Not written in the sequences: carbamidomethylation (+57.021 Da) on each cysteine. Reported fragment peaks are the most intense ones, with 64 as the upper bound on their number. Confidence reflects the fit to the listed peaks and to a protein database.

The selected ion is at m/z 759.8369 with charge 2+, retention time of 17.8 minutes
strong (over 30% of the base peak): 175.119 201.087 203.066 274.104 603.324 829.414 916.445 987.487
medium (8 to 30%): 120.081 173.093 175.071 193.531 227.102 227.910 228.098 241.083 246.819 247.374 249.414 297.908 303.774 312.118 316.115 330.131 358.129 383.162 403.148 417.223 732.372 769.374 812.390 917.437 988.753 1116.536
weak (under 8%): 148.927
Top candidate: SDAEEASPESVNQR
Match confidence: 0.99
Could also be: n/a
Mods: none
Formula: C59H95N19O28
Theoretical neutral mass: 1517.6594 Da
Bond coverage: 10 of 13
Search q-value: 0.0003
Source protein: GH14572p (Gbp2, Q7K533)
Location: 419-432
Observed mass: 1517.659 Da
Order not fixed by the main ion series: S1-D2, S10-V11, N12-Q13
Fragment ions: 173.093 AE-CO internal, 175.071 a2, 175.119 y1, 201.087 AE internal, 203.066 b2, 227.102 PE internal, 274.104 b3, 312.118 AEE-H2O internal, 316.115 DAE internal, 330.131 AEE internal, 403.148 b4, 417.223 y3, 603.324 y5, 732.372 y6, 812.390 y7-NH3, 829.414 y7, 916.445 y8, 987.487 y9, 1116.536 y10

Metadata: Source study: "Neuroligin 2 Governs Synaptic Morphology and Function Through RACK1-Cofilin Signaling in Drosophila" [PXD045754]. The specimen is from Drosophila melanogaster. The proteins underwent trypsin digestion. Mass spectrometer: Q Exactive. Fragmentation method: HCD.